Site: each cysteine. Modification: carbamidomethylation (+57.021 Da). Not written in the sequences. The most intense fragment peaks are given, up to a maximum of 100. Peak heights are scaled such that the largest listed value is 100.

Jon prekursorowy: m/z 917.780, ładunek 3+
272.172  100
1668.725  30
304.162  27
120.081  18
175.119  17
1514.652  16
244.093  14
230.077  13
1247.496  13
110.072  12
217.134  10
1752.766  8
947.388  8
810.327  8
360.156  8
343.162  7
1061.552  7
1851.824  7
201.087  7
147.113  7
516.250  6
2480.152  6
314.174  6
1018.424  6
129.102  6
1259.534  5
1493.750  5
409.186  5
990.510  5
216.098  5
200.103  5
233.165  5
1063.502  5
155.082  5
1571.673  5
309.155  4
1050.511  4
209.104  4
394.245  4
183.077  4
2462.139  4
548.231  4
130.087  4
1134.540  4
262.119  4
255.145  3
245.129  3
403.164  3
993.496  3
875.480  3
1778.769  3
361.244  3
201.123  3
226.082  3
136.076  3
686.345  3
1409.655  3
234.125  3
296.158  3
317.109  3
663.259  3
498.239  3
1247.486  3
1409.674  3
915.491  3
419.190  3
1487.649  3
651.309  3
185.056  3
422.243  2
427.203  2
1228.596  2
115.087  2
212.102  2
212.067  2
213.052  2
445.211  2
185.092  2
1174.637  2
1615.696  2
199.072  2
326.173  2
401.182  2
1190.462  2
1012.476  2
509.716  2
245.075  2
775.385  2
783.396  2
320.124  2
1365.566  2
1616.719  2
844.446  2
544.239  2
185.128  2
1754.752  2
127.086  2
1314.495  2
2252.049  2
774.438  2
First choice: EAIMAIVHQLDNQCREEVDIDPR - high
Modified residues: only the fixed ones | Molecular formula: C114H187N35O40S2 | Bond coverage: 8 of 22 | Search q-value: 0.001 | Observed mass: 2750.318 Da
Labelled peaks: 272.172 [y2]; 175.119 [y1]; 110.072 [imm. H]; 343.162 [int(LDN)]; 201.087 [b2]; 516.250 [b5]; 2480.152 [b21]; 314.174 [b3]; 183.077 [b2-H2O]; 2462.139 [b21-H2O]; 255.145 [y2-NH3]; 296.158 [b3-H2O]; 498.239 [b5-H2O]; 427.203 [b4-H2O]; 445.211 [b4]; 326.173 [int(IDP)]; 1012.476 [y16(2+)]; 2252.049 [b19]

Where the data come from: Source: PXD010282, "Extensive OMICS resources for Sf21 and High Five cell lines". Species listed for the study: Spodoptera frugiperda and Trichoplusia ni. The digestion used trypsin. The software merged each recognised isotope cluster into one peak at charge 1.